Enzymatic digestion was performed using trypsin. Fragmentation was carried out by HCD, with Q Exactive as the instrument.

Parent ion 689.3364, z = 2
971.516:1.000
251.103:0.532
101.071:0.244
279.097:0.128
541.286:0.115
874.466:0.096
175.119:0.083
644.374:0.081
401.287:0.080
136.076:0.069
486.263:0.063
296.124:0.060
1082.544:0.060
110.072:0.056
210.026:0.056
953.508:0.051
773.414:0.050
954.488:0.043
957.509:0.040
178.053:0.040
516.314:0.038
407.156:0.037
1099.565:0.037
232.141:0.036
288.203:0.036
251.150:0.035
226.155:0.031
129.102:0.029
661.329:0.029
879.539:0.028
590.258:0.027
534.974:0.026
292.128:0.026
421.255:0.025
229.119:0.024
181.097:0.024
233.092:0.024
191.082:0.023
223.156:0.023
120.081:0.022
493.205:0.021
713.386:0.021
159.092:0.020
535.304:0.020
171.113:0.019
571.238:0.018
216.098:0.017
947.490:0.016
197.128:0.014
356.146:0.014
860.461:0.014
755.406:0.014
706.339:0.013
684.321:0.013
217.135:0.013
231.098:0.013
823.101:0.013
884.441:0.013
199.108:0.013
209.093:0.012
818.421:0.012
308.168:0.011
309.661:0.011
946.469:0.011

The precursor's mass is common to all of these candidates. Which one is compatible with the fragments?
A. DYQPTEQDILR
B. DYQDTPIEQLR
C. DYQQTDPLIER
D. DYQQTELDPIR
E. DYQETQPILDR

Option: A; peptide: DYQPTEQDILR. Series b and y, matched ions: 12 for A, 7 for B, 6 for C, 7 for D and 7 for E.

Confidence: 99%
Identified fragments: 101.071 is imm(Q); 136.076 is imm(Y); 171.113 is int PT-28; 175.119 is y1; 181.097 is int PT-18; 199.108 is int PT; 229.119 is int DI; 231.098 is int TE; 251.103 is a2; 279.097 is b2; 288.203 is y2; 292.128 is int YQ; 401.287 is y3; 407.156 is b3; 486.263 is y8^2; 516.314 is y4; 541.286 is y9-18^2; 571.238 is int PTEQD; 644.374 is y5; 684.321 is int PTEQDI; 755.406 is y6-18; 773.414 is y6; 874.466 is y7; 953.508 is y8-18; 954.488 is y8-17; 971.516 is y8; 1082.544 is y9-17; 1099.565 is y9